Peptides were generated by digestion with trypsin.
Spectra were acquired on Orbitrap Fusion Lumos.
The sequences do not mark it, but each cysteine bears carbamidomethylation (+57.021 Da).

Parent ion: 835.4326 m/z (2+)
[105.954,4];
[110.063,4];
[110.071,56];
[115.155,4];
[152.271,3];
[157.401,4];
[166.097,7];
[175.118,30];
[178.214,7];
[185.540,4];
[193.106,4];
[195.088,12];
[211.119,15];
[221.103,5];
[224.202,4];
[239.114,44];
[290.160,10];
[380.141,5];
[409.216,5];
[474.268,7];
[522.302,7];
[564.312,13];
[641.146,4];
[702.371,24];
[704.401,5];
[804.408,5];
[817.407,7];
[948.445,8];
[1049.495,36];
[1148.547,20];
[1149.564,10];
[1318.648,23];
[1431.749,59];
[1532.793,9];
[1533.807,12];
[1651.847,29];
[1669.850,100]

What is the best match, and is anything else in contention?
HTLGLVTMDVELADR
Match probability: 0.99

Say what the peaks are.
110.071 [immonium H] | 175.118 [y1] | 211.119 [a2] | 221.103 [b2-18] | 239.114 [b2] | 409.216 [b4] | 474.268 [y4] | 522.302 [b5] | 702.371 [y6] | 704.401 [b7-18] | 817.407 [y7] | 948.445 [y8] | 1049.495 [y9] | 1148.547 [y10] | 1318.648 [y12] | 1431.749 [y13] | 1532.793 [y14] | 1533.807 [y14 iso1] | 1669.850 [prec]

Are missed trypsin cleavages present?
Missed cleavages: none.

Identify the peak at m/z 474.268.
You are looking at y4 at m/z 474.268, which corresponds to the last 4 residues (LADR), charge 1+.